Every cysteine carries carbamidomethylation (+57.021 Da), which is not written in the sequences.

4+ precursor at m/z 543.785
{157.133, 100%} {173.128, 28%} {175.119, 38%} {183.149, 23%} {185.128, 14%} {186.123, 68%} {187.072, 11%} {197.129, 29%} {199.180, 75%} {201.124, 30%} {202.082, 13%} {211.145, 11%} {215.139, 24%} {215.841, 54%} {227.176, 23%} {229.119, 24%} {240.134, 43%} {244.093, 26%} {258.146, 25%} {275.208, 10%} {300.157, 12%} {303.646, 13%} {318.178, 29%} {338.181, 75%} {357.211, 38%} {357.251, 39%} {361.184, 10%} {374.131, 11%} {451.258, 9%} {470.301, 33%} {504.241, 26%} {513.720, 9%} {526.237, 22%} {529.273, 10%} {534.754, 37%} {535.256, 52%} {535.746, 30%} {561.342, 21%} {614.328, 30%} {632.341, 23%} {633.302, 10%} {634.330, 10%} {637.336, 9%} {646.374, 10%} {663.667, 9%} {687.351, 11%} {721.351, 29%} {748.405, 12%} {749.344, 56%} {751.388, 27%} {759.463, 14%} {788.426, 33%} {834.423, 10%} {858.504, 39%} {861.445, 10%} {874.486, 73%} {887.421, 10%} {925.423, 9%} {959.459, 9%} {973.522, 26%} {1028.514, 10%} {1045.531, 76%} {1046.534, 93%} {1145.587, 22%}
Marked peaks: 318.18 is y_3 | 504.24 is y_5 | 632.34 is y_6 | 788.43 is y_8 | 451.26 is y_9^2 | 1145.59 is y_11 | 687.35 is y_13^2 | 751.39 is y_14^2 | 185.13 is b_2 | 721.35 is b_14^2 | 614.33 is y_6-H2O | 861.45 is b_17-H2O^2 | 157.13 is a_2 | 244.09 is internal ADG | 300.16 is internal ELG | 357.21 is internal DIK | 374.13 is internal NSGD | 470.30 is internal IKDL
Best hit: AINSGDIKDLN[Deamidated]ELGVKADGNK - 0.75 / AIN[Deamidated]SGDIKDLNELGVKADGNK - 0.20
These differ only in where the modification sits.
Source protein: Peptide ABC transporter substrate-binding protein (IGS65_006550, A0AAX1K1D8); Neutral mass: 2171.111 Da

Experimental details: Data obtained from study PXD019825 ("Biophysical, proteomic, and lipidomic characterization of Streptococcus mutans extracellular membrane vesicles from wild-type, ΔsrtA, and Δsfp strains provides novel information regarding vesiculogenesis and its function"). Material from Streptococcus mutans serotype C was analysed. Sample conditions: material: cytoplasmic membrane; medium: Terleckyj defined medium; genotype: srtA deletion. The protease used was trypsin. For these measurements the instrument was Q Exactive HF.